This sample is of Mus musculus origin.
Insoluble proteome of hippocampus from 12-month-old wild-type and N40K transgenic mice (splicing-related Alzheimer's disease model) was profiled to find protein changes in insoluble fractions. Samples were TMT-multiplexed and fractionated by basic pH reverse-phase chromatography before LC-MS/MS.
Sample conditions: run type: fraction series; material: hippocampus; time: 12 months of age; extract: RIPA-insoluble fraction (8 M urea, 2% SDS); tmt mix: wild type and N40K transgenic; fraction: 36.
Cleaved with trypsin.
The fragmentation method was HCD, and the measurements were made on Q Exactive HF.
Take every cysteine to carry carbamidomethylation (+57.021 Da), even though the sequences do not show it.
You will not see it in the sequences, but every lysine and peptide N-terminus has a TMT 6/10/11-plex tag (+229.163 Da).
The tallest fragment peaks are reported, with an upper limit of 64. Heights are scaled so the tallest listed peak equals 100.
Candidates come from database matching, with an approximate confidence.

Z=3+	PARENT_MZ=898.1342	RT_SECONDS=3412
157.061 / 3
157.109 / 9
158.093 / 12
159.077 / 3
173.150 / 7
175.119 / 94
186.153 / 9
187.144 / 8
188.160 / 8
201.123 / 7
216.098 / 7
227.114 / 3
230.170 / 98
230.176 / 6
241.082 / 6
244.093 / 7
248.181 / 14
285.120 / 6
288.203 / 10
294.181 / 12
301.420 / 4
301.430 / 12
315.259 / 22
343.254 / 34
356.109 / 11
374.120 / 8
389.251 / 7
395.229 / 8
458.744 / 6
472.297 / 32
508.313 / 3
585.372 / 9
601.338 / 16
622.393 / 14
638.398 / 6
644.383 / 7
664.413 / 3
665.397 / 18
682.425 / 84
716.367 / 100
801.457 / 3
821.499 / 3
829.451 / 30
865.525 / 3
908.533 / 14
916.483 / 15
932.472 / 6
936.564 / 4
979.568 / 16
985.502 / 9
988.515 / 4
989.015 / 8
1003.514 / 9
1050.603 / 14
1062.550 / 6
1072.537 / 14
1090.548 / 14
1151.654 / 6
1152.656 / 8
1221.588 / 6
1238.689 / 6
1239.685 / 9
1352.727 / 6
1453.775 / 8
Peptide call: LEEDISSSMTNSTAASRPPVTLR with an M+1 precursor
Assignment confidence: 90%
Could also be: nothing close
Modifications: only the fixed ones | Molecular formula: C109[13C]4H192N31[15N]O41S | Share of listed intensity explained: 85% | Bonds covered: 14 of 22 | From protein: Poly(rC)-binding protein 2 (Pcbp2, Q61990) | Protein positions: 79-101 | Species: Mus musculus
Fragment matches: 175.119 [y1]; 288.203 [y2]; 389.251 [y3]; 585.372 [y5]; 682.425 [y6]; 988.515 [y19^2]; 343.254 [b1]; 472.297 [b2]; 601.338 [b3]; 716.367 [b4]; 829.451 [b5]; 916.483 [b6]; 1003.514 [b7]; 1090.548 [b8]; 1221.588 [b9]; 157.109 [y1-H2O]; 158.093 [y1-NH3]; 664.413 [y6-H2O]; 665.397 [y6-NH3]; 821.499 [y7-NH3]; 908.533 [y8-NH3]; 979.568 [y9-NH3]; 1050.603 [y10-NH3]; 1151.654 [y11-NH3]; 1238.689 [y12-NH3]; 1352.727 [y13-NH3]; 1453.775 [y14-NH3]; 985.502 [b7-H2O]; 1072.537 [b8-H2O]; 315.259 [a1]; 801.457 [a5]; 1062.550 [a8]; 159.077 [internal-AS]; 201.123 [internal-IS]; 216.098 [internal-TN]; 294.181 [internal-PPV]; 356.109 [internal-EED-H2O]; 374.120 [internal-EED]; 395.229 [internal-PPVT]; 508.313 [internal-PPVTL]; 230.170 [cleaved tag]; 989.015 [y19^2 13C]; 1152.656 [y11-NH3 13C]; 1239.685 [y12-NH3 13C]